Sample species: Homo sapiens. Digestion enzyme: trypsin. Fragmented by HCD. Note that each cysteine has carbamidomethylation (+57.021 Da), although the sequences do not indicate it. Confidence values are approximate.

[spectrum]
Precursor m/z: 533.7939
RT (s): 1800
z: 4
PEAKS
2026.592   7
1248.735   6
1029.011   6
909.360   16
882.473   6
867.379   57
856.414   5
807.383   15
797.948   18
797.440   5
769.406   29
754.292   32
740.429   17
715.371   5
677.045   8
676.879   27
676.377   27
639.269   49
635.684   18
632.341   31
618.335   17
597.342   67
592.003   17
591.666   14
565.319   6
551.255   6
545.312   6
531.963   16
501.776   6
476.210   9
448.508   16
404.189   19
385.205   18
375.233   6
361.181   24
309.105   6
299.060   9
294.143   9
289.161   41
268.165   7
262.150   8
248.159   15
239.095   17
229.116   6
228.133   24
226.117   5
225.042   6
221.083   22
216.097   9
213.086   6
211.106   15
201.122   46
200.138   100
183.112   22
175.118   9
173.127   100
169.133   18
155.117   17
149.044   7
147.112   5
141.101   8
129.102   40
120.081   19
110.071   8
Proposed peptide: NIDPVNKVQNKLHSANKGR
Confidence: firm, 99%
Molecular formula: C90H154N32O28
Mass error: -6.8 ppm
Backbone bonds with an ion: 10 of 18
From protein: Testis-expressed protein 9 (TEX9, Q8N6V9)
Position in protein: 109-127
Observed mass: 2131.146 Da
Residues whose order the peaks leave open: N1-I2, P4-V5, V8-K11, A15-G18
Marked peaks:
mz,ion
110.071,imm. H
175.118,y1
200.138,a2
211.106,b2-NH3
228.133,b2
385.205,y7++
531.963,y14+++
545.312,y5
597.342,y16+++
618.335,y11-NH3++
632.341,y6
635.684,y17+++
676.377,y12++
676.879,y12++ M+1
740.429,y13++
769.406,y7
797.440,y14++
882.473,y8